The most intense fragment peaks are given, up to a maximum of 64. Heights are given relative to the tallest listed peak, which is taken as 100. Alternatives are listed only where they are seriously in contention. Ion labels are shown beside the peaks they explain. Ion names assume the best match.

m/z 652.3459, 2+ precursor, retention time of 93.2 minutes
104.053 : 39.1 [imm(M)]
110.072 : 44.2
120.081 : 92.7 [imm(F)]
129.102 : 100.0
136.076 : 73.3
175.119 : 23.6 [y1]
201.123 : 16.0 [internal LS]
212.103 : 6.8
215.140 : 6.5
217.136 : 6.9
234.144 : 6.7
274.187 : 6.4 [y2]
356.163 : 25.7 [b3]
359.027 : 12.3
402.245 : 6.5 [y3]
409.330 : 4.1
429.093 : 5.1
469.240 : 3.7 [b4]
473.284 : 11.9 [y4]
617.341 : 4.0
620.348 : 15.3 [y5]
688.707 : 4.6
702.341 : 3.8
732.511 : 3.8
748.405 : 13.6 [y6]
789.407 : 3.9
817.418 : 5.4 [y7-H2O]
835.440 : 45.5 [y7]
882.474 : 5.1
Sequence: (-17.03)-QLMLSQFAQVR (confidence 99%)
Modified residues: cyclisation to pyroglutamate on the N-terminus
Formula: C58H94N16O16S
Precursor error: +1.4 ppm
Intensity explained: 51%
Backbone bonds with an ion: 8 of 10
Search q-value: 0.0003
Taxon: Mus musculus

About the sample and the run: Organism(s): Mus musculus. Conditions of this sample: material: nuclear extract; extract: GFP-trap immunoprecipitate. Digest: trypsin. Fragmentation was carried out by HCD, with Q Exactive HF-X as the instrument.